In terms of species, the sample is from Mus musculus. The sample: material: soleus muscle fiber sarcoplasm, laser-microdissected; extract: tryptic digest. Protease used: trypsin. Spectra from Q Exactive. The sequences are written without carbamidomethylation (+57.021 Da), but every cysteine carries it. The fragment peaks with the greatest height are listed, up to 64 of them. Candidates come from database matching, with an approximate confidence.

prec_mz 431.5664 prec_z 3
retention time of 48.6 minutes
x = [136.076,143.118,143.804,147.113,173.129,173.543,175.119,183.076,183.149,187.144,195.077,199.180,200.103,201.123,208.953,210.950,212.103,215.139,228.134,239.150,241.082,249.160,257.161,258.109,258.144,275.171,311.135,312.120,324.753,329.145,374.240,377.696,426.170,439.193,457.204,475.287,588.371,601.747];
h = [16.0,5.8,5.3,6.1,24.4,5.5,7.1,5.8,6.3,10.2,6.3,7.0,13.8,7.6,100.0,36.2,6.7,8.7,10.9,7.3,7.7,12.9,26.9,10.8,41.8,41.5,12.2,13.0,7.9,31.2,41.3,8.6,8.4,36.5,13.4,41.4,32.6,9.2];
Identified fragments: y1+ at 147.113 | y2+ at 275.171 | y3+ at 374.240 | y4+ at 475.287 | y5+ at 588.371 | b2+ at 258.109 | b3+ at 329.145 | b4+ at 457.204 | y2-H2O+ at 257.161 | y2-NH3+ at 258.144 | b2-NH3+ at 241.082 | b3-H2O+ at 311.135 | b3-NH3+ at 312.120 | b4-H2O+ at 439.193 | int TV-CO at 173.129 | int TL-CO at 187.144 | int AQ at 200.103 | int TV at 201.123 | int TL at 215.139 | int VQ at 228.134
Candidate sequences:
1) QEAQFTLTVQK (0.99)
Molecular formula: C57H93N15O19
Theoretical neutral mass: 1291.6772 Da
Bonds covered: 8 of 10
Organism: Mus musculus
Neutral mass: 1291.677 Da